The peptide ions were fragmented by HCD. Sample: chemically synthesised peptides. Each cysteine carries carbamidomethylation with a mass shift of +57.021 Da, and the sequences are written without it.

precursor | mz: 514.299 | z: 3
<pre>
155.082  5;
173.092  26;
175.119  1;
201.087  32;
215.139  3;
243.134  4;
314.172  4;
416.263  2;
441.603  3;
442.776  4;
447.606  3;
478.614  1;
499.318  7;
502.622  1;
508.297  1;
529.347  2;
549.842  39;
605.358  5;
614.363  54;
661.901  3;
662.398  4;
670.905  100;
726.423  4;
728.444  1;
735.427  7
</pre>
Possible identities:
- AELETLRAQLLQR	99%
Modified residues: none | Molecular formula: C66H117N21O21 | Monoisotopic mass: 1539.8733 Da | Matched intensity: 97% | Bond coverage: 10 of 12 | Precursor neutral mass: 1539.875 Da | Residues the ladder does not order: A8-Q9, L11-Q12
Matched peaks: [(175.119, "y1"), (416.263, "y3"), (529.347, "y4"), (728.444, "y6"), (442.776, "y7++"), (499.318, "y8++"), (549.842, "y9++"), (614.363, "y10++"), (670.905, "y11++"), (447.606, "y11+++"), (735.427, "y12++"), (201.087, "b2"), (314.172, "b3"), (605.358, "y10-H2O++"), (661.901, "y11-H2O++"), (662.398, "y11-NH3++"), (726.423, "y12-H2O++"), (173.092, "a2"), (508.297, "precursor-H2O+++"), (215.139, "TL internal"), (243.134, "EL internal")]